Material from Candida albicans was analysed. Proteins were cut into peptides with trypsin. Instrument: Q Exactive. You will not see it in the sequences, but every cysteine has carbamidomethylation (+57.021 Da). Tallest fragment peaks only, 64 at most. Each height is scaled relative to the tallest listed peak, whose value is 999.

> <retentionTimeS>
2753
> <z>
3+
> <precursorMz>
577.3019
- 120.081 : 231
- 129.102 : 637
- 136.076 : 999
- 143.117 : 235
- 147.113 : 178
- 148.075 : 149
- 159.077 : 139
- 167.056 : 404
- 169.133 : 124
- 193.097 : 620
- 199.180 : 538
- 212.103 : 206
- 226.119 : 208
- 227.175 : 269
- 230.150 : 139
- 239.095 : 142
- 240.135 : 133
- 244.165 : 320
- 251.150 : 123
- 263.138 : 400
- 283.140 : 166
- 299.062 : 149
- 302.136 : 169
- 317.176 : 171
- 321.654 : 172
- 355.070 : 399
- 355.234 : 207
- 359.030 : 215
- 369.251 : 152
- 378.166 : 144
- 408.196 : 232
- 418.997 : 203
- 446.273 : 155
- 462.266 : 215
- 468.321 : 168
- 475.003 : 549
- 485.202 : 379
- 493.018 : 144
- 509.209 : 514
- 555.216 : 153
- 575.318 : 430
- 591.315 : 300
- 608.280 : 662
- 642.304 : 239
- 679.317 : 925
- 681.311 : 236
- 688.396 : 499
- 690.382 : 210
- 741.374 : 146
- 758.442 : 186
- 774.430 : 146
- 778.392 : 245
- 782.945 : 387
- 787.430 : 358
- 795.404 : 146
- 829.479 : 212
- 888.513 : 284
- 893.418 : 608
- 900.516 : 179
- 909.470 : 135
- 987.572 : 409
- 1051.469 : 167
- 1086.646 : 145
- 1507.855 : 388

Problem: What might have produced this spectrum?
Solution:
#1 IIAAVPNASDVAVCSSR | 99%

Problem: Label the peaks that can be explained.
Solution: y6 = 679.317, y5 = 608.280, y8 = 893.418, a2 = 199.180, y4 = 509.209, internal PNASD = 485.202, b2 = 227.175, y7 = 778.392, internal IAAV = 355.234, internal SDV = 302.136, b5 = 468.321, y10 = 1051.469, internal PNA = 283.140, b4 = 369.251

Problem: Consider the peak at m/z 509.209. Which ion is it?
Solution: For m/z 509.209, the assignment is y4: the last 4 residues (CSSR), charge 1+.